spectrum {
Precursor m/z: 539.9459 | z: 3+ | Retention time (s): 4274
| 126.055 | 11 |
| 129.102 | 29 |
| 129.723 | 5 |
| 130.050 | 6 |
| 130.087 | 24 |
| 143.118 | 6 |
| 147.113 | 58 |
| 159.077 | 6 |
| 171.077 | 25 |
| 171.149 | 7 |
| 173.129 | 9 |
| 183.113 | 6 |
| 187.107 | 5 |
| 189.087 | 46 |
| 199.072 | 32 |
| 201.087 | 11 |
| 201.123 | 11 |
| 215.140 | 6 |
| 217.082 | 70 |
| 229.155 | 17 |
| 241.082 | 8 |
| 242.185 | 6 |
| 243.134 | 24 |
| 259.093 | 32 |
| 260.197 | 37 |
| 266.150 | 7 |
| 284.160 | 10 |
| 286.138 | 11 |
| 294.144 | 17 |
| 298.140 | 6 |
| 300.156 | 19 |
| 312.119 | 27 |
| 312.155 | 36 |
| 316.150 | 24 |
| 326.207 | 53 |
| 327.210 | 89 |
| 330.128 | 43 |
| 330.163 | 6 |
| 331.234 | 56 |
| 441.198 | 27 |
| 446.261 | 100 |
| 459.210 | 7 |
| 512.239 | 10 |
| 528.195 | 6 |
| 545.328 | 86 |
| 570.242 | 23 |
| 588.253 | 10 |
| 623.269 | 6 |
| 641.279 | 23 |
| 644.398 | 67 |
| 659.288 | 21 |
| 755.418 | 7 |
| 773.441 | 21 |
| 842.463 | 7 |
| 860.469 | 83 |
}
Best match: ESIEEAVSEVVN(deam)ALK - 99%
Modifications: deamidation on N12
Intensity explained: 79%
Source protein: Energy-dependent translational throttle protein EttA (ettA, P0A9W4)
Species: Escherichia coli
Measured neutral mass: 1616.816 Da
Identified fragments:
| m/z | ion |
|---|---|
| 446.26 | y4 |
| 545.33 | y5 |
| 860.47 | y8 |
| 217.08 | b2 |
| 644.40 | y6 |
| 147.11 | y1 |
| 331.23 | y3 |
| 189.09 | a2 |
| 330.13 | internal EEA |
| 260.20 | y2 |
| 312.16 | b3-H2O |
| 199.07 | b2-H2O |
| 259.09 | internal EE |
| 129.10 | y1-H2O |
| 312.12 | internal EEA-H2O |
| 441.20 | b4-H2O |
| 316.15 | internal VSE |
| 130.09 | y1-NH3 |
| 243.13 | internal IE |
| 570.24 | b5-H2O |
| 641.28 | b6-H2O |
| 659.29 | b6 |
| 773.44 | y7 |
| 300.16 | internal EAV |
| 201.12 | internal SI |
| 286.14 | internal VN(deam)A |
| 201.09 | internal EA |
| 588.25 | b5 |
| 173.13 | internal SI-CO |
| 241.08 | internal EE-H2O |
| 842.46 | y8-H2O |
| 459.21 | b4 |
| 298.14 | internal VSE-H2O |
| 242.19 | y2-H2O |
| 183.11 | internal SI-H2O |
| 330.16 | b3 |
| 215.14 | internal IE-CO |
| 187.11 | internal VS |

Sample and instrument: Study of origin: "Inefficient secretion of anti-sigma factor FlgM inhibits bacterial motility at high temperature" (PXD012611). Source species: Escherichia coli. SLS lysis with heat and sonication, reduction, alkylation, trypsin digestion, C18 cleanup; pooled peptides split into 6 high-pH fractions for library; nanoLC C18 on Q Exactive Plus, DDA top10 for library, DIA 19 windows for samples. Recorded for this sample: run type: fraction series; material: cells; pool: peptides of all growth temperatures (37°C and 42°C); extract: high pH reversed-phase peptide fraction. Digestion enzyme: trypsin.